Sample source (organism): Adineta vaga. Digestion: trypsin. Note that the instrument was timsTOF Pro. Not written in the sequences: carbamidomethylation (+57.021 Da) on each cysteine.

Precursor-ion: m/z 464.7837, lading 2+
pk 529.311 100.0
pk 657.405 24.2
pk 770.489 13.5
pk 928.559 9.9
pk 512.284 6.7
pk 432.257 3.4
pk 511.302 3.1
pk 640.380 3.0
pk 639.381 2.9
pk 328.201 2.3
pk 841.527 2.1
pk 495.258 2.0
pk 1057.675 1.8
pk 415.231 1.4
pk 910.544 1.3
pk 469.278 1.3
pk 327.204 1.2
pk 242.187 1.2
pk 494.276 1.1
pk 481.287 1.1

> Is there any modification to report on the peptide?
No, there is none to report.

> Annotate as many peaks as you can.
432.257 [y4] | 529.311 [y5 +P] | 657.405 [y6 +K] | 770.489 [y7 +L] | 841.527 [y8 +A] | 328.201 [y3-NH3] | 415.231 [y4-NH3] | 511.302 [y5-H2O] | 512.284 [y5-NH3] | 640.380 [y6-NH3] | 928.559 [precursor] | 242.187 [int(LK)]

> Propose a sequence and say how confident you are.
- SALKPSGIR 99%

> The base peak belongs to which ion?
m/z 529.311 = y5; the last 5 residues (PSGIR), charge 1+.

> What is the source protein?
Serine hydroxymethyltransferase (EDS130_LOCUS27501, A0A815H137, Adineta ricciae), residues 405 to 413 (other genes whose proteins hold it: 14).